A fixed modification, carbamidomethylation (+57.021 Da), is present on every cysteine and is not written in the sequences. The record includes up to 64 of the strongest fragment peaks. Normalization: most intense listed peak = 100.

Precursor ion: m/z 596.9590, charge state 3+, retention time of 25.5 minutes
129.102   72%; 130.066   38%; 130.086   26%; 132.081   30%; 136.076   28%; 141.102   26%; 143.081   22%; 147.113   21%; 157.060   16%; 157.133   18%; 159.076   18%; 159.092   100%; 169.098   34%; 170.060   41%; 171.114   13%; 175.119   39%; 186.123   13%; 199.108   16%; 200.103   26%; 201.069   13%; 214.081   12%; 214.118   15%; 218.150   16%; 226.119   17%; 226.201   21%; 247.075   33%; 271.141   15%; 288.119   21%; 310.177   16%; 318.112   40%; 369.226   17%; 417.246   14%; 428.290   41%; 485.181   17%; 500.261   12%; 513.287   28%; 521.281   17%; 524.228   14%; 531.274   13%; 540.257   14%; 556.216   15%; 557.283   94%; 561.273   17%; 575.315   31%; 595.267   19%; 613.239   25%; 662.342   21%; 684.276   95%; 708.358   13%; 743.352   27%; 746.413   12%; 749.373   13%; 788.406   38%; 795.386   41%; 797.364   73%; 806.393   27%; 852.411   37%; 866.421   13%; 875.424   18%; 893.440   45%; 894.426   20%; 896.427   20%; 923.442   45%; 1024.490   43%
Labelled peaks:
mz,ion
147.113,y_1
218.150,y_2
417.246,y_4
575.315,y_6
662.342,y_7
749.373,y_8
806.393,y_9
893.440,y_10
500.261,y_17³⁺
485.181,b_4
556.216,b_5
613.239,b_6
684.276,b_7
797.364,b_8
896.427,b_9
129.102,y_1-H2O
130.086,y_1-NH3
875.424,y_10-H2O
200.103,AGA internal
271.141,AQA internal
Candidates, best first:
* [Acetyl]-TM[Oxidation]GHAGAIVSGSSGTAQAK | 75%
* anything else | 25%
Neutral mass: 1787.855 Da

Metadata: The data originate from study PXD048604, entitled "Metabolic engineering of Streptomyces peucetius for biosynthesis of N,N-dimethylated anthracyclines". The biological material was derived from Streptomyces peucetius subsp. caesius. The digestion used trypsin. Mass spectrometer: Q Exactive HF. Fragmentation method: HCD.